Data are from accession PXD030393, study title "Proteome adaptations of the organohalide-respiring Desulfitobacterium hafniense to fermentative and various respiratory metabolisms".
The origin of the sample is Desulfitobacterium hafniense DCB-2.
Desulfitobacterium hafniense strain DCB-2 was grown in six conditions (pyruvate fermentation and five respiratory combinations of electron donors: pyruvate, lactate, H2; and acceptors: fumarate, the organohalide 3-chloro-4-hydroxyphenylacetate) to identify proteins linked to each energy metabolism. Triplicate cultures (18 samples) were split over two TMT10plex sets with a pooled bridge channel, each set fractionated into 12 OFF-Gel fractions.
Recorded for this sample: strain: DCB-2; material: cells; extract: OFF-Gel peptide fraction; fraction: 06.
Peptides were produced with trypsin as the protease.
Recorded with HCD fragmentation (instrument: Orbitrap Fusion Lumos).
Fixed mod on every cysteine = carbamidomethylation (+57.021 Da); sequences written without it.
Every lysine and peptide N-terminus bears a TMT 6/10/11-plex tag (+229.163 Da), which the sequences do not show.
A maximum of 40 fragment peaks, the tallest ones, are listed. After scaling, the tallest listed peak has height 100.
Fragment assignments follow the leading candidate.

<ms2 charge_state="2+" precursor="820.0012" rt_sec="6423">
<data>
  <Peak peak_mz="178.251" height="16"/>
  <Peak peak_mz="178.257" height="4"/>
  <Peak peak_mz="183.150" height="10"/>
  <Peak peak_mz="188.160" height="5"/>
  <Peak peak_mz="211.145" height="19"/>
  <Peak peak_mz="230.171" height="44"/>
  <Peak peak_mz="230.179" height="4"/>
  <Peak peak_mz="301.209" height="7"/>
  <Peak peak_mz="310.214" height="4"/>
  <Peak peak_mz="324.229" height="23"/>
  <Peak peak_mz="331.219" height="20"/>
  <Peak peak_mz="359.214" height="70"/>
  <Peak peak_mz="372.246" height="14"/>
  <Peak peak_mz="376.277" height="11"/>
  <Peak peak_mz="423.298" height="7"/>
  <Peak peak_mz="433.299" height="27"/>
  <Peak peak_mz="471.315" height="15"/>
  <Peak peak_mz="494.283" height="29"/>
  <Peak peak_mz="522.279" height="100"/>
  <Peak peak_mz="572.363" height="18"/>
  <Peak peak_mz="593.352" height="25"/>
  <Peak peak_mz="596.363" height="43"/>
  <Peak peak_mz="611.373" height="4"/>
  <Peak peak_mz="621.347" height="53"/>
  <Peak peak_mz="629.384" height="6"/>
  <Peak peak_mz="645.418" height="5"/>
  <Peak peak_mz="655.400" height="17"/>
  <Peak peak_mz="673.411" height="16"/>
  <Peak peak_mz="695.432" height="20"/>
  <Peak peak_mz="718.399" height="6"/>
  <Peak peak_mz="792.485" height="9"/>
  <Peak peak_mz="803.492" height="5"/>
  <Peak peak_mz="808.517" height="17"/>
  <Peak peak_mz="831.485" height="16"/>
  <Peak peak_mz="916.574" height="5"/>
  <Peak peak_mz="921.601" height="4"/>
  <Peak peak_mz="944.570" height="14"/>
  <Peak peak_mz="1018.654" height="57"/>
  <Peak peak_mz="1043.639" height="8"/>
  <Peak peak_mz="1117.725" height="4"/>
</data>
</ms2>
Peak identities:
- 376.28: y(1)
- 433.30: y(2)
- 596.36: y(3)
- 695.43: y(4)
- 808.52: y(5)
- 921.60: y(6)
- 1018.65: y(7)
- 1117.73: y(8)
- 359.21: b(1)
- 522.28: b(2)
- 621.35: b(3)
- 718.40: b(4)
- 831.49: b(5)
- 944.57: b(6)
- 1043.64: b(7)
- 331.22: a(1)
- 494.28: a(2)
- 593.35: a(3)
- 803.49: a(5)
- 916.57: a(6)
- 183.15: internal-PL-CO
- 211.15: internal-PL
- 310.21: internal-VPL
- 324.23: internal-PLL
- 423.30: internal-VPLL
- 230.17: whole tag
Candidates:
#1 EYVPLLVYGK (very high)
PTMs: only the fixed ones
Chemical formula: C74[13C]8H129N13[15N]2O19
Monoisotopic mass: 1637.9798 Da
Precursor mass error: +4.9 ppm
Explained intensity: 82%
Backbone bonds with an ion: 9 of 9
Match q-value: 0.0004
Protein: Phosphopentomutase (deoB, B8FPN5)
Taxon: Desulfitobacterium hafniense
Observed mass: 1637.988 Da
Order taken from the database: none